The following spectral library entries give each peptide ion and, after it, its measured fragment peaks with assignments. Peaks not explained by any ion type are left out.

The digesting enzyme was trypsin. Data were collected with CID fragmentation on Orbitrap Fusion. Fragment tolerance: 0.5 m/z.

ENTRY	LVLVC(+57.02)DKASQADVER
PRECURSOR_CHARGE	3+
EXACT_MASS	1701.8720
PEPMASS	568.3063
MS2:
185.22(23) <a2>
213.19(35) <b2>
326.26(23) <b3>
425.24(13) <b4>
426.23(4) <b4 iso1>
497.92(73) <y13+++>
518.22(20) <y4>
519.24(4) <y4 iso1>
589.35(13) <y5>
590.37(6) <y5 iso1>
639.98(85) <y11++>
689.55(71) <y12++>
745.81(100) <y13++>
899.50(6) <b8>
Chance of being right: 98%